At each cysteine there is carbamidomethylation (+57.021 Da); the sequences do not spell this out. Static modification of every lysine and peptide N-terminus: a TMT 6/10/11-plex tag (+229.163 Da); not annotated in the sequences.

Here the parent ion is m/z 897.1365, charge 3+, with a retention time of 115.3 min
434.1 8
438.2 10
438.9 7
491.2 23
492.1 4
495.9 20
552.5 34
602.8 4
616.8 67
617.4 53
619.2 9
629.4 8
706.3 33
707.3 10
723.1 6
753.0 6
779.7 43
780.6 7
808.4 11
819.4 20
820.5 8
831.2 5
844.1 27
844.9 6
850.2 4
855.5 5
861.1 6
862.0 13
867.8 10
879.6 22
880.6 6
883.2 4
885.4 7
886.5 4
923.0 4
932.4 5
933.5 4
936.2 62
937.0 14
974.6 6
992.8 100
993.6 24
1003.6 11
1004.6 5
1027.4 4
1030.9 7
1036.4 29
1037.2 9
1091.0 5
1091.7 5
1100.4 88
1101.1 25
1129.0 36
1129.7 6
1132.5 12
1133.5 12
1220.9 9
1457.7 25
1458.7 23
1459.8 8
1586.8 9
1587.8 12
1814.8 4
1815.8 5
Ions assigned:
- 434.1: y4
- 491.2: y5
- 619.2: y6
- 706.3: y7
- 819.4: y8
- 932.4: y9
- 1003.6: y10
- 1132.5: y11
- 1457.7: y14
- 1586.8: y15
- 1814.8: y17
- 438.2: b5++
- 495.9: b6++
- 552.5: b7++
- 616.8: b8++
- 779.7: b11++
- 844.1: b12++
- 879.6: b13++
- 936.2: b14++
- 992.8: b15++
- 1036.4: b16++
- 1100.4: b17++
- 1129.0: b18++
- 1220.9: b20++
- 492.1: y5 13C
- 707.3: y7 13C
- 820.5: y8 13C
- 1004.6: y10 13C
- 1458.7: y14 13C
- 1815.8: y17 13C
Rank 1: RFQTIDIEPDIEALLSQGPSCA, secure, 99%
Elemental formula: C114[13C]4H190N29[15N]O39S
Precursor mass error: +9.1 ppm
Matched intensity: 71%
Bonds covered: 13 of 21
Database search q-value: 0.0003
Taxon: Homo sapiens
Measured neutral mass: 2688.388 Da
Residues the ladder does not order: R1-I5, P9-I11, P19-S20, C21-A22

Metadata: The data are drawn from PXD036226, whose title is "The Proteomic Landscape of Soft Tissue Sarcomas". Sample from Homo sapiens. FFPE deparaffinisation, heat lysis, FASP trypsin digestion, TMT 11-plex labelling with pooled reference (131C), high-pH reversed-phase fractionation into 10 fractions, nanoLC on C18 50 cm, Orbitrap Fusion Lumos SPS-MS3. Sample details: material: formalin-fixed paraffin-embedded tumour tissue; clinical group: soft tissue sarcoma; mixed: 10 sarcoma patient samples plus pooled reference; fraction: high-pH fraction 04. Protein cleavage by trypsin. Measured on Orbitrap Fusion Lumos (CID). The fragment scans are low resolution (about ±0.5 m/z).